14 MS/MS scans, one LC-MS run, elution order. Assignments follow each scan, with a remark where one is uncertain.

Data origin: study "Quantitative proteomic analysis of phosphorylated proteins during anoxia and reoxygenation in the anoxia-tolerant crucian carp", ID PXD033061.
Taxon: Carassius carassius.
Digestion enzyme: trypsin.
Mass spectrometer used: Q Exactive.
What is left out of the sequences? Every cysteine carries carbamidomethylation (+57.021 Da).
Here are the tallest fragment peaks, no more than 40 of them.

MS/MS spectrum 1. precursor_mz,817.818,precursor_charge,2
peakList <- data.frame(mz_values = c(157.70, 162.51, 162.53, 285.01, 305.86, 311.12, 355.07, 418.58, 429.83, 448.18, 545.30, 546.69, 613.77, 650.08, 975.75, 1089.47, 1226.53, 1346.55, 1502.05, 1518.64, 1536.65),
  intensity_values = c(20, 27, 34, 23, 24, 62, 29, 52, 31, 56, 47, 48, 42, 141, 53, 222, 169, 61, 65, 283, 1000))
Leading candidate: [Acetyl]-MHHS[Phospho]DSSGESPVSR
Confidence: very low, 25%
Alternatives: [Acetyl]-MHHSDS[Phospho]SGESPVSR - very low, 15%; [Acetyl]-MHHSDSS[Phospho]GESPVSR - very low, 15%
Localization is not certain.
Annotation under the best match:
  545.30 y5
  311.12 b2
  448.18 b3
  1089.47 y11-H3PO4
  1226.53 y12-H3PO4
  613.77 y12-H3PO4^2

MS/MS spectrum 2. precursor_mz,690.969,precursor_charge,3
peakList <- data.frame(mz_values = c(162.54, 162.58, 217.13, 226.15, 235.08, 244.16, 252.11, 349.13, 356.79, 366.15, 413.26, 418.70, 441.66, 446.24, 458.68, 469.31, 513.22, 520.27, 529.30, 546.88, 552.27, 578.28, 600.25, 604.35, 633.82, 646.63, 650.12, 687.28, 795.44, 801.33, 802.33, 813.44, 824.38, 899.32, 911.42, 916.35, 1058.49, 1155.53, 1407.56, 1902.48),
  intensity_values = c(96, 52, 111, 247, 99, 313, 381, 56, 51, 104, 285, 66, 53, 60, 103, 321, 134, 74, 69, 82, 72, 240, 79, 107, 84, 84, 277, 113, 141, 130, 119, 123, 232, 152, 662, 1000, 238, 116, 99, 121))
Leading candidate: NHNFSSNDPFSSTS[Phospho]PKPK
Confidence: high, 85%
Alternatives: NHNFSSNDPFSST[Phospho]SPKPK - very low, 10%; NHNFSSNDPFSS[Phospho]TSPKPK - very low, 5%
Localization is not certain.
Intensity explained: 70%
Bonds covered: 12 of 17
Annotation under the best match:
  244.16 y2
  469.31 y4
  824.38 y7
  911.42 y8
  1058.49 y9
  1155.53 y10
  578.28 y10^2
  252.11 b2
  366.15 b3
  513.22 b4
  600.25 b5
  687.28 b6
  801.33 b7
  916.35 b8
  458.68 b8^2
  226.15 y2-H2O
  813.44 y8-H3PO4
  235.08 b2-NH3
  349.13 b3-NH3
  899.32 b8-NH3

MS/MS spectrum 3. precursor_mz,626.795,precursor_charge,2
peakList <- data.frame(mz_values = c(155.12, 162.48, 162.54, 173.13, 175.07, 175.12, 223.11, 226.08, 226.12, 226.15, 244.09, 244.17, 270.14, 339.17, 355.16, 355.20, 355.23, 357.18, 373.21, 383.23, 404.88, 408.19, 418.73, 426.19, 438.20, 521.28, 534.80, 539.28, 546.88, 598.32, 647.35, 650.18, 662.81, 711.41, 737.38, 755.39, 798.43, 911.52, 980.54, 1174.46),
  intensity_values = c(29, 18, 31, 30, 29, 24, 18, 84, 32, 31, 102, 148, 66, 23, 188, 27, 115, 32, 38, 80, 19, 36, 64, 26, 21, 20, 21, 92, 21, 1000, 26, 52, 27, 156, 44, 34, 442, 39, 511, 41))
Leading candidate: SSS[Phospho]LSLPQEPK
Confidence: high, 90%
Alternatives: none found
Intensity explained: 72%
Bonds covered: 7 of 10
Annotation:
  244.17 y2
  373.21 y3
  598.32 y5
  711.41 y6
  798.43 y7
  911.52 y8
  175.07 b2
  226.15 y2-H2O
  355.20 y3-H2O
  980.54 y9-H3PO4
  244.09 b3-H3PO4
  357.18 b4-H3PO4
  226.12 internal-PQ
  355.16 internal-PQE

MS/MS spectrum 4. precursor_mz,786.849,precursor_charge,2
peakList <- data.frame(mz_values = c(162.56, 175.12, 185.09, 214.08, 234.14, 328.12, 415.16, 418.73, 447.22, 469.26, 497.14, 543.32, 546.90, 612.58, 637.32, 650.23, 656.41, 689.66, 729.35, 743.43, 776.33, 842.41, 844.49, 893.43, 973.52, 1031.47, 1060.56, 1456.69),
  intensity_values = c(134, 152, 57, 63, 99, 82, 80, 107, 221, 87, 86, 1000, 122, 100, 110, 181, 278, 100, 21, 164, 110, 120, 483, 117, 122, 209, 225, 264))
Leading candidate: SNS[Phospho]GSSETSLPSLAR
Confidence: moderate, 65%
Alternatives: SNSGS[Phospho]SETSLPSLAR - very low, 25%; S[Phospho]NSGSSETSLPSLAR - very low, 10%
Localization is not certain.
Annotation under the best match:
  175.12 y1
  543.32 y5
  656.41 y6
  743.43 y7
  844.49 y8
  973.52 y9
  1060.56 y10
  637.32 y13-H3PO4^2
  328.12 b4-H3PO4
  415.16 b5-H3PO4
  185.09 internal-PS

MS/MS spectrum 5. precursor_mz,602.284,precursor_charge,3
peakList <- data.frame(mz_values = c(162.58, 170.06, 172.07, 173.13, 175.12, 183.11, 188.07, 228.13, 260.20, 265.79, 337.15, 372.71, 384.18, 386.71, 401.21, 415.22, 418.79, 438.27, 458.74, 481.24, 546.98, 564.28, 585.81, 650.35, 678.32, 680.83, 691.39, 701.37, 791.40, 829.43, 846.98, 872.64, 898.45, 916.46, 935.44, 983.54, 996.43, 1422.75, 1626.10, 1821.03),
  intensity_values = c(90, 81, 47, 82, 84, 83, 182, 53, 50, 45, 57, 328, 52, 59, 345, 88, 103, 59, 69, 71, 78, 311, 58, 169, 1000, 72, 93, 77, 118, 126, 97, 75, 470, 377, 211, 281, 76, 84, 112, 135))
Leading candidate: RLGTFGS[Phospho]AGSINYPER
Confidence: moderate, 65%
Alternatives: RLGT[Phospho]FGSAGSINYPER - very low, 30%
Localization is not certain.
Annotation under the best match:
  175.12 y1
  401.21 y3
  564.28 y4
  678.32 y5
  791.40 y6
  935.44 y8
  384.18 y3-NH3
  701.37 b7-H3PO4
  386.71 b8-H3PO4^2
  829.43 b9-H3PO4
  415.22 b9-H3PO4^2
  916.46 b10-H3PO4
  996.43 b10-H2O
  458.74 b10-H3PO4^2
  228.13 internal-IN

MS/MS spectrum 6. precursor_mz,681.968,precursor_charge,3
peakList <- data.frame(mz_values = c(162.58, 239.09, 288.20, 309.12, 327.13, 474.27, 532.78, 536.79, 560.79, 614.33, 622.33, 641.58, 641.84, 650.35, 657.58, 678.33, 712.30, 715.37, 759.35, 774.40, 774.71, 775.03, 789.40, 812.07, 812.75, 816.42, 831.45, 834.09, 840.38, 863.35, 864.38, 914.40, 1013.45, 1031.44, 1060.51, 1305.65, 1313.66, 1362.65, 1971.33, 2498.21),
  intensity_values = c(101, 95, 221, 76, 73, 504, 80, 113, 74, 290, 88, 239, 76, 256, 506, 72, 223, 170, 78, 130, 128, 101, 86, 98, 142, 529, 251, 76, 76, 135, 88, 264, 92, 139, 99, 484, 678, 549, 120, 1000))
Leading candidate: MSDTLEADPAVTTGT[Phospho]PTTR
Confidence: high, 90%
Alternatives: none found
Intensity explained: 26%
Bonds covered: 5 of 18
Annotation:
  474.27 y4
  712.30 y6
  914.40 y8
  863.35 b8
  1031.44 b10
  614.33 y6-H3PO4
  715.37 y7-H3PO4
  816.42 y8-H3PO4

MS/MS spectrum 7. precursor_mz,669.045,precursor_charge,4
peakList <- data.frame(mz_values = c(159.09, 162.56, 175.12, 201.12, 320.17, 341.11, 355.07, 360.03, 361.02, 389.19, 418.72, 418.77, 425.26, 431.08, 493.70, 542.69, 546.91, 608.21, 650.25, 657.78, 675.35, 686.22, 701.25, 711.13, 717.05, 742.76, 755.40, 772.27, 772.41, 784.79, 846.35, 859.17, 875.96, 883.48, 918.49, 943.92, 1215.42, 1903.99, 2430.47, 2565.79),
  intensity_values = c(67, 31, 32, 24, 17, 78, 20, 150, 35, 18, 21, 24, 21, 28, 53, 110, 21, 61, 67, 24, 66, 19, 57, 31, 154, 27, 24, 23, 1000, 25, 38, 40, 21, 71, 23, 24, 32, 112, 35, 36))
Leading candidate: RYS[Phospho]HDETDMWTTGQIPSYLHR
Confidence: moderate, 75%
Alternatives: RYSHDET[Phospho]DMWTTGQIPSYLHR - very low, 15%
Localization is not certain.
Annotation under the best match:
  175.12 y1
  425.26 y3
  675.35 y5
  772.41 y6
  320.17 b2
  542.69 b8^2
  1215.42 b9
  608.21 b9^2
  701.25 b10^2
  389.19 b3-H3PO4
  493.70 b8-H3PO4^2
  742.76 b11-H2O^2

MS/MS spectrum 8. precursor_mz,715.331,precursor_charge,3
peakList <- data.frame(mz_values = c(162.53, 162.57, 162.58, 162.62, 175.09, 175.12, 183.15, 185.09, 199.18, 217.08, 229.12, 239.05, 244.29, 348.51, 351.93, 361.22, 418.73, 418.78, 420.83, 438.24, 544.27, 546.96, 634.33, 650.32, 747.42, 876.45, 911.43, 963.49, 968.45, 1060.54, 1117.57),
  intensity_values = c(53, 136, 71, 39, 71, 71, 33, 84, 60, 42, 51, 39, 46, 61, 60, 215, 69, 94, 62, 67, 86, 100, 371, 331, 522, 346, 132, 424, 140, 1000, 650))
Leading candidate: MATS[Phospho]KEDLAGPSELCLSVR
Confidence: low, 55%
Alternatives: MAT[Phospho]SKEDLAGPSELCLSVR - very low, 30%
Localization is not certain.
Annotation under the best match:
  175.12 y1
  361.22 y3
  634.33 y5
  747.42 y6
  876.45 y7
  963.49 y8
  1060.54 y9
  1117.57 y10
  175.09 a2
  185.09 internal-PS
  217.08 internal-SE
  229.12 internal-DL

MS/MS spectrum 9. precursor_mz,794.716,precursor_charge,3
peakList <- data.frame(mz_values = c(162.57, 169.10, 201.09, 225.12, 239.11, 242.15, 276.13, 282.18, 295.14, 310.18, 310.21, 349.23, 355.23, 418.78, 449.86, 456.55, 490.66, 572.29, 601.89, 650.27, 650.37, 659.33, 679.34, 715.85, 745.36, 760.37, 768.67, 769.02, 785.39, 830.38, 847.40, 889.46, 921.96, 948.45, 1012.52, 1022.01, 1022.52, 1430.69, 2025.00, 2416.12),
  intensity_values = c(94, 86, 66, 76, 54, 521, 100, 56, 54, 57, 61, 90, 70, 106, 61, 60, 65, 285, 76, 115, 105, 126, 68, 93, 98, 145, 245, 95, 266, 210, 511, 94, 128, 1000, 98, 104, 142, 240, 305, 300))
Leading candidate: LQLSTS[Phospho]LEGPSQITSTSPYHR
Confidence: low, 60%
Alternatives: LQLST[Phospho]SLEGPSQITSTSPYHR - very low, 25%
Localization is not certain.
Annotation under the best match:
  572.29 y4
  659.33 y5
  760.37 y6
  847.40 y7
  948.45 y8
  1430.69 y13
  715.85 y13^2
  242.15 b2
  355.23 b3
  830.38 y7-NH3
  921.96 y17-H3PO4^2
  1022.01 y19-H3PO4^2
  225.12 b2-NH3

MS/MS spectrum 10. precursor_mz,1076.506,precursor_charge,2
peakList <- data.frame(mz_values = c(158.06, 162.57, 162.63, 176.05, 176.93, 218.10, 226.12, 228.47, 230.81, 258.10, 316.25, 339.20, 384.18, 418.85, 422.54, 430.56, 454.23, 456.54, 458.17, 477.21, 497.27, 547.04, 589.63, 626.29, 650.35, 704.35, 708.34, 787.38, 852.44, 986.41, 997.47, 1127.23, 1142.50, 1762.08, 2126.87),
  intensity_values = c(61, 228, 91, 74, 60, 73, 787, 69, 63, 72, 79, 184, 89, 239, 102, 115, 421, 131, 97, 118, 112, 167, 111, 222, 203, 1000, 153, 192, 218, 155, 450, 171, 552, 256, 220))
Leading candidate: SAPQIDGDLIGVTT[Phospho]PEETTK
Confidence: high, 85%
Alternatives: SAPQIDGDLIGVT[Phospho]TPEETTK - very low, 5%
Localization is not certain.
Intensity explained: 43%
Bonds covered: 6 of 19
Annotation under the best match:
  704.35 y6
  986.41 y8
  1142.50 y10
  997.47 y18^2
  384.18 b4
  497.27 b5
  787.38 y7-H3PO4
  339.20 internal-PQI
  454.23 internal-PQID

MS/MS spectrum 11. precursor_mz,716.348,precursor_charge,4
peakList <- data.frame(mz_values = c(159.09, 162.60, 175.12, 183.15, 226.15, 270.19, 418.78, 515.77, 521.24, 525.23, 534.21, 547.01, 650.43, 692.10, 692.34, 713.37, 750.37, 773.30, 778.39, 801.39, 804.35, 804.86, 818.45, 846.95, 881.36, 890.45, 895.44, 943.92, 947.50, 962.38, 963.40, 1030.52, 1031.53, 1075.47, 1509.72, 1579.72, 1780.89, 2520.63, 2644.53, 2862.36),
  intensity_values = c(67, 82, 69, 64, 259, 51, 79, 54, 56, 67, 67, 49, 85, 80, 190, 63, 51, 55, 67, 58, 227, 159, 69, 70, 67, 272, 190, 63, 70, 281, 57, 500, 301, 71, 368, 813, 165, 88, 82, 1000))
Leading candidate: RLS[Phospho]NSSSSAISHWNPKPDWVLSWK
Confidence: very low, 30%
Alternatives: RLSNS[Phospho]SSSAISHWNPKPDWVLSWK - very low, 20%; RLSNSS[Phospho]SSAISHWNPKPDWVLSWK - very low, 15%; RLSNSSSS[Phospho]AISHWNPKPDWVLSWK - very low, 10%
Localization is not certain.
Annotation under the best match:
  818.45 y6
  1030.52 y8
  515.77 y8^2
  846.95 y13^2
  890.45 y14^2
  713.37 y18^3
  270.19 b2
  804.35 b14^2
  534.21 b4-NH3
  801.39 b8-H3PO4
  881.36 b8-H2O
  1509.72 b14-H3PO4
  2862.36 prec
  159.09 Imm-W

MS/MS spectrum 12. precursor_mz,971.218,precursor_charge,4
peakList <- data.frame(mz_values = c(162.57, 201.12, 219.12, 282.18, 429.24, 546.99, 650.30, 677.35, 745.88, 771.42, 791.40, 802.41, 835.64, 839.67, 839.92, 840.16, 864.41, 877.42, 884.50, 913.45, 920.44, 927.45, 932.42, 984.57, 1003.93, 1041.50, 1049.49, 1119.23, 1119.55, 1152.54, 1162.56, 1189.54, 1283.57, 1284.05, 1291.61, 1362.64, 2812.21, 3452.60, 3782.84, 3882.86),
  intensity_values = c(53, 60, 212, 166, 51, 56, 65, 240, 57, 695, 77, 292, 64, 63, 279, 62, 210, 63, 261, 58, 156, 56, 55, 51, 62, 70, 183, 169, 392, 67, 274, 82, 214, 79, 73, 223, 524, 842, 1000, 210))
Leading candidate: LSVEPQIS[Phospho]PDRKPSEDFSADIKAELEENPEYLR
Confidence: low, 55%
Alternatives: LSVEPQISPDRKPS[Phospho]EDFSADIKAELEENPEYLR - very low, 15%; LSVEPQISPDRKPSEDFS[Phospho]ADIKAELEENPEYLR - very low, 15%
Localization is not certain.
Annotation under the best match:
  677.35 y5
  791.40 y6
  920.44 y7
  1049.49 y8
  1162.56 y9
  1291.61 y10
  1362.64 y11
  745.88 y12^2
  802.41 y13^2
  1119.55 y28^3
  201.12 b2
  429.24 b4
  864.41 b23^3
  282.18 b3-H2O

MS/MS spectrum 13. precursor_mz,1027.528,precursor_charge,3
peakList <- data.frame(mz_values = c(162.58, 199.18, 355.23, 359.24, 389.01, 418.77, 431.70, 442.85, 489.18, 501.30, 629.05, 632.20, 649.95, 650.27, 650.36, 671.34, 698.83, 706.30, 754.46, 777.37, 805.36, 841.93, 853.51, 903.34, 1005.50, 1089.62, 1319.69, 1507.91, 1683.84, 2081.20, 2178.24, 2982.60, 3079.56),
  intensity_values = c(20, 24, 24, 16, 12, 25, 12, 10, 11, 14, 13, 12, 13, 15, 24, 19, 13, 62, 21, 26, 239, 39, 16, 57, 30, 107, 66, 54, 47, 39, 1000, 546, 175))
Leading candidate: [Gln->pyro-Glu]-QKS[Phospho]MEHVPPYDVVPSMRPIILVGPSLK
Confidence: low, 60%
Alternatives: none found
Annotation:
  501.30 y5
  1507.91 y14
  754.46 y14^2
  2081.20 y19
  2178.24 y20
  1089.62 y20^2
  903.34 b7
  706.30 b6-H3PO4
  805.36 b7-H3PO4
  671.34 internal-PPYDVV

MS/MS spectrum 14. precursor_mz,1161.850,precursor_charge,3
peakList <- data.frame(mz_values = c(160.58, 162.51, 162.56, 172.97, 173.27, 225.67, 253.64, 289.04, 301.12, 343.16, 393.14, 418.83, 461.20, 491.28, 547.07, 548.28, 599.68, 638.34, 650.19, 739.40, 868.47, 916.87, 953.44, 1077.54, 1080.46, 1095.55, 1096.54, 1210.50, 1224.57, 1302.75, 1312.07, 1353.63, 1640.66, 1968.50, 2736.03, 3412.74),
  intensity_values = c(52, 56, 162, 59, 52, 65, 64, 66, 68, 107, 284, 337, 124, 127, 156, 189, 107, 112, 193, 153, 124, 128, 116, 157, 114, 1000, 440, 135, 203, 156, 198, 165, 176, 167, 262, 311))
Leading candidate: YNDLLT[Phospho]LDDLENLTSDQSEEPMQTFSSGLK
Confidence: very low, 20%
Alternatives: YNDLLTLDDLENLTS[Phospho]DQSEEPMQTFSSGLK - very low, 20%; YNDLLTLDDLENLT[Phospho]SDQSEEPMQTFSSGLK - very low, 10%; YNDLLTLDDLENLTSDQS[Phospho]EEPMQTFSSGLK - very low, 10%
Localization is not certain.
Annotation under the best match:
  491.28 y5
  638.34 y6
  739.40 y7
  1095.55 y10
  548.28 y10^2
  1224.57 y11
  1353.63 y12
  393.14 b3
  1077.54 y10-H2O
  343.16 internal-NDL